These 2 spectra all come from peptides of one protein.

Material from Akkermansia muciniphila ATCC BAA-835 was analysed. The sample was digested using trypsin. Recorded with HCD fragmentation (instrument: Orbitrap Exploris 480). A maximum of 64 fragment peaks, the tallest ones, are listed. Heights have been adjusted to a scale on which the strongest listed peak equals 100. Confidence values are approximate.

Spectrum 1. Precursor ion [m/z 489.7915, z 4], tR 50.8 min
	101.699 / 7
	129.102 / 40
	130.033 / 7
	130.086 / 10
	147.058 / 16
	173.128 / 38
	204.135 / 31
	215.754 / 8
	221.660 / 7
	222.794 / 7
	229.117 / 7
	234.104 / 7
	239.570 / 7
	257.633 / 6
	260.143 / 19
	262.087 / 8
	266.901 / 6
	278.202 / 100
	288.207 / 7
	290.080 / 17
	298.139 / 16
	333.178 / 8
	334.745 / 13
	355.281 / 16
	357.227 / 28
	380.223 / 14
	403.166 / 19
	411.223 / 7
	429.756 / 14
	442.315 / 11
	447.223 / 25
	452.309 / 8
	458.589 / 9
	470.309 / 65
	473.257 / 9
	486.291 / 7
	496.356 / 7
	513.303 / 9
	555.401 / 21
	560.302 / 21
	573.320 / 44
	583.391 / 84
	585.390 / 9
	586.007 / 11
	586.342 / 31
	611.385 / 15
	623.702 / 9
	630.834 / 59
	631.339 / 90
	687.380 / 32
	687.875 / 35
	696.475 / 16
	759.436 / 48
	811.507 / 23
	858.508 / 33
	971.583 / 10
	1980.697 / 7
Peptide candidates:
1. SIRLILDC(pam)IVKAINEGK: 90%
Identified fragments:
129.102 → y(1)-H2O
130.086 → y(1)-NH3
173.128 → a(2)
204.135 → y(2)
229.117 → int(LD)
262.087 → int(DC(pam)-CO)
290.080 → int(DC(pam))
333.178 → y(3)
357.227 → b(3)
380.223 → y(7) 2+
403.166 → int(LDC(pam))
429.756 → y(8) 2+
442.315 → a(4)
447.223 → y(4)
458.589 → y(12) 3+
470.309 → b(4)
486.291 → y(9) 2+
555.401 → a(5)
560.302 → y(5)
573.320 → y(10) 2+
583.391 → b(5)
586.007 → y(15) 3+
623.702 → y(16) 3+
630.834 → y(11) 2+
631.339 → y(6)
687.380 → y(12) 2+
696.475 → b(6)
759.436 → y(7)
811.507 → b(7)
858.508 → y(8)
971.583 → y(9)

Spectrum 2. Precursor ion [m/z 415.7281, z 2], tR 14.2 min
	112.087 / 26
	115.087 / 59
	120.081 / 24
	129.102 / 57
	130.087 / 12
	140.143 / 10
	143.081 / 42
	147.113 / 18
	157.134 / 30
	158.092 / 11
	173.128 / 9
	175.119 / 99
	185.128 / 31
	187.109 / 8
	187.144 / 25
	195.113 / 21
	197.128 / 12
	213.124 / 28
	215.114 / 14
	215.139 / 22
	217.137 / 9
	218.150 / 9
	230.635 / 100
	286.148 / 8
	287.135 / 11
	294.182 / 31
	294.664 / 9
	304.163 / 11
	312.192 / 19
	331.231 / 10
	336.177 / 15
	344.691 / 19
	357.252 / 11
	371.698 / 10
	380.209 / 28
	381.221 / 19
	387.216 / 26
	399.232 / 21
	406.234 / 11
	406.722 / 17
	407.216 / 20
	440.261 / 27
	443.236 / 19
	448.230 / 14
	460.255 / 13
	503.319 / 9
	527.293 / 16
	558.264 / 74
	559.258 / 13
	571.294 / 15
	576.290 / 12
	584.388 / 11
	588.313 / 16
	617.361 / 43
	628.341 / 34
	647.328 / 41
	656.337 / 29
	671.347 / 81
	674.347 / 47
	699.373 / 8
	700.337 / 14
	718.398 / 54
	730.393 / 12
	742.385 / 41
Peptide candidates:
1. AALDRER: 98%
Identified fragments:
112.087 → immonium R-NH3
115.087 → a(2)
143.081 → b(2)
158.092 → y(1)-NH3
175.119 → y(1)
286.148 → y(2)-H2O
287.135 → y(2)-NH3
304.163 → y(2)
336.177 → y(5)-NH3 2+
344.691 → y(5) 2+
371.698 → y(6)-NH3 2+
380.209 → y(6) 2+
406.722 → precursor-H2O 2+
407.216 → precursor-NH3 2+
443.236 → y(3)-NH3
527.293 → b(5)
558.264 → y(4)-NH3
628.341 → a(6)
656.337 → b(6)
671.347 → y(5)-NH3
742.385 → y(6)-NH3

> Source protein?
Small ribosomal subunit protein uS2 (rpsB, B2UPX6).

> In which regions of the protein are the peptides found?
AALDRER (135-141), SIRLILDCIVKAINEGK (209-225).

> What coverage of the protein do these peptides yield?
10% of the sequence (24 out of 231 residues).